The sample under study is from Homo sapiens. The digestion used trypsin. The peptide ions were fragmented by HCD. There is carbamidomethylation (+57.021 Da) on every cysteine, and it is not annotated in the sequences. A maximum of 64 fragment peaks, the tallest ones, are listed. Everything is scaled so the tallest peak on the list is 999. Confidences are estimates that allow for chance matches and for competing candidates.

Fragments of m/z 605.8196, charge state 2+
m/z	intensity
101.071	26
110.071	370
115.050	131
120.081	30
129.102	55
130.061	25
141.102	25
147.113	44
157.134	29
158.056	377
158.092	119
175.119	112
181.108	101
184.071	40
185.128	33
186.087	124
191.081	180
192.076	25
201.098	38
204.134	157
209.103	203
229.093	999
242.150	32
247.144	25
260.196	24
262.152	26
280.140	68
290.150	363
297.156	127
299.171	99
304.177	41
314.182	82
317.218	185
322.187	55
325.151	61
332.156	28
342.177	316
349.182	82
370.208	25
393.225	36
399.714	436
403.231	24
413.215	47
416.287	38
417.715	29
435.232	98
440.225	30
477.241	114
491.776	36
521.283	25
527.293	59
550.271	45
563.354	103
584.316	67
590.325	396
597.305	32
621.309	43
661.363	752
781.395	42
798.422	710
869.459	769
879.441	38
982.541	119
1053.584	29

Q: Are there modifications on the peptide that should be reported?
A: Yes, the peptide is modified: carbamylation on the N-terminus.

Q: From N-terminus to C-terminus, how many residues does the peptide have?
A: Its length is 11 residues.

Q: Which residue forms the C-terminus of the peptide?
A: It is arginine (R).

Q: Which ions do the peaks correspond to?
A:
ion	m/z
y1	175.119
y2	262.152
y3	349.182
y4	477.241
y5	590.325
y6	661.363
y7	798.422
y7^2	399.714
y8	869.459
y8^2	435.232
y9	982.541
y9^2	491.776
y10	1053.584
y10^2	527.293
b1	158.056
b2	229.093
b3	342.177
b4	413.215
b5	550.271
b6	621.309
y1-NH3	158.092
y3-NH3	332.156
y7-NH3	781.395
b3-NH3	325.151
a1	130.061
a2	201.098
a3	314.182
prec-NH3^2	597.305
AL-CO internal	157.134
AH-CO internal	181.108
AL internal	185.128
AH internal	209.103
LQ internal	242.150
AHA internal	280.140
LAH internal	322.187
ALAH internal	393.225
imm. Q	101.071
imm. H	110.071

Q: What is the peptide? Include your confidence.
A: [+43.0058]-NALAHALQSSR (0.99)

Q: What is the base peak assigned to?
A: The peak at m/z 229.093 belongs to b2, i.e. the first 2 residues (NA), charge 1+.

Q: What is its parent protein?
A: Myosin-2 (MYH2, Q9UKX2), residues 1333 to 1343; number of other genes with the same peptide: 2.

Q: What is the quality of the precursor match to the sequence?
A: The m/z should be 605.8180 in theory, so the error is +2.7 ppm.

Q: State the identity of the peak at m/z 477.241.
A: The ion observed at m/z 477.241 is y4. It represents the last 4 residues (QSSR), charge 1+.